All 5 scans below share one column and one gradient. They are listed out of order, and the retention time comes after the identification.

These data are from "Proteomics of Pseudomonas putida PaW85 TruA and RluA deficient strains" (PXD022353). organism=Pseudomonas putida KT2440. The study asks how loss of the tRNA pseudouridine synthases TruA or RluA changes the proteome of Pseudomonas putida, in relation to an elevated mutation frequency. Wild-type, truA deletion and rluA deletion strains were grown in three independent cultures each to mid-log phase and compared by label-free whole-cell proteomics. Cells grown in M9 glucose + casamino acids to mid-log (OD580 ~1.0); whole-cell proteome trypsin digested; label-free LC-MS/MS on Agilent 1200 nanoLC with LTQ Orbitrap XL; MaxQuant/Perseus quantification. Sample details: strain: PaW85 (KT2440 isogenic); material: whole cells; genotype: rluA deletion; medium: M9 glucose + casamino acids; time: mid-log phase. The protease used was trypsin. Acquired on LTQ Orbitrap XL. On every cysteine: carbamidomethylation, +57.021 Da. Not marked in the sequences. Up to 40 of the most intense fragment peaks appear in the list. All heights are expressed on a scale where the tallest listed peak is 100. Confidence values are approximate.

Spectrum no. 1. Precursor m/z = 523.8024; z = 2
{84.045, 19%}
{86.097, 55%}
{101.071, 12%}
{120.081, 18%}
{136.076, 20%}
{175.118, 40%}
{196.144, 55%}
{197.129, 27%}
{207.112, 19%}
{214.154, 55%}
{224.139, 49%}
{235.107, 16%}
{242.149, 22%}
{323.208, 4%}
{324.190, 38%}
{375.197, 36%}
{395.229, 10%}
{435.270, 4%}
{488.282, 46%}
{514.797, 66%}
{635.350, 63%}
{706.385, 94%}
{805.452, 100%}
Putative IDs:
#1 QLVAFIAER	99%
Interpreted peaks:
175.118: y1
375.197: y3
488.282: y4
635.350: y5
706.385: y6
805.452: y7
242.149: b2
224.139: b2-H2O
323.208: b3-H2O
324.190: b3-NH3
395.229: b4-NH3
101.071: a1
214.154: a2
514.797: p-H2O++
84.045: imm(E-H2O)
86.097: imm(L/I)
120.081: imm(F)
Eluted at 141.6 min

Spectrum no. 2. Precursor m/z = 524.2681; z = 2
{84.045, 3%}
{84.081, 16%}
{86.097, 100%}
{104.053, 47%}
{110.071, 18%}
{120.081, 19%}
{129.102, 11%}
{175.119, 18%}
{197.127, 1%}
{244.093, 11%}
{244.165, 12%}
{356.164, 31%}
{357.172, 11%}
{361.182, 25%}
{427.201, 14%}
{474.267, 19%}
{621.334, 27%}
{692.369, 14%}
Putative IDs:
#1 [Gln->pyro-Glu]-QLMAFLGER	99%
Interpreted peaks:
175.119: y1
361.182: y3
474.267: y4
621.334: y5
692.369: y6
356.164: b3
427.201: b4
84.045: a1
197.127: a2
86.097: imm(L/I)
104.053: imm(M)
120.081: imm(F)
Eluted at 231.3 min

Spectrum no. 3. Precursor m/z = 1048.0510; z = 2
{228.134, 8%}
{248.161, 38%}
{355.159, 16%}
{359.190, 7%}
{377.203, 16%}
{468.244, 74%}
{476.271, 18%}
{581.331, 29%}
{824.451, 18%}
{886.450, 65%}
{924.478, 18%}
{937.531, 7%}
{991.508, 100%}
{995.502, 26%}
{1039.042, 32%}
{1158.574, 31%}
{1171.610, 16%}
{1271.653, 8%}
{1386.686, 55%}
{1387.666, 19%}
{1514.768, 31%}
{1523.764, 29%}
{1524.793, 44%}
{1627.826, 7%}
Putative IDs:
#1 IPQELKDLYATAFEVETK	99%
Interpreted peaks:
248.161: y2
377.203: y3
476.271: y4
924.478: y8
995.502: y9
1158.574: y10
1271.653: y11
1386.686: y12
1514.768: y13
991.508: y17++
468.244: b4
581.331: b5
824.451: b7
937.531: b8
359.190: y3-H2O
1039.042: p-H2O++
355.159: PQE internal
Eluted at 214.9 min

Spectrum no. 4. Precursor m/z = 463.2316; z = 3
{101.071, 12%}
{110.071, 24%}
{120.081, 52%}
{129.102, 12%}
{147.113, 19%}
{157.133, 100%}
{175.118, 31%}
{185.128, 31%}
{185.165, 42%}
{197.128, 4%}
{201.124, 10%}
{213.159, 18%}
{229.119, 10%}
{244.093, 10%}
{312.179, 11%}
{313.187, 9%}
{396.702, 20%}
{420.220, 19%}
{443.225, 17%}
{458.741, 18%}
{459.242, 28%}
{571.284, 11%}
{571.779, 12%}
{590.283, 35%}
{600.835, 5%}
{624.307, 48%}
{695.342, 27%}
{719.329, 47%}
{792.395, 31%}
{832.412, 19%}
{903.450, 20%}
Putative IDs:
#1 LDQQALEFMHR	99%
Interpreted peaks:
175.118: y1
312.179: y2
443.225: y3
590.283: y4
719.329: y5
832.412: y6
903.450: y7
229.119: b2
571.284: y9-H2O++
571.779: y9-NH3++
201.124: a2
313.187: QAL internal
101.071: imm(Q)
110.071: imm(H)
120.081: imm(F)
Eluted at 126.8 min

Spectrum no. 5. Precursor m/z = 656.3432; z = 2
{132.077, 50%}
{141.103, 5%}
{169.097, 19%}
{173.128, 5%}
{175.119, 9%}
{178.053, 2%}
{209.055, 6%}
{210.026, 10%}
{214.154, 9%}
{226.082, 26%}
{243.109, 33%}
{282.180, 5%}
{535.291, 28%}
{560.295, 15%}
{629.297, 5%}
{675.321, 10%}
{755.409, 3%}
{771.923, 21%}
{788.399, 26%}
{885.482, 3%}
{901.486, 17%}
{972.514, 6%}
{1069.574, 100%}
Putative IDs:
#1 NQPAILDAQWR	99%
Interpreted peaks:
175.119: y1
560.295: y4
675.321: y5
788.399: y6
901.486: y7
972.514: y8
1069.574: y9
535.291: y9++
243.109: b2
226.082: b2-NH3
141.103: PA-CO internal
169.097: PA internal
282.180: PAI internal
Eluted at 141.1 min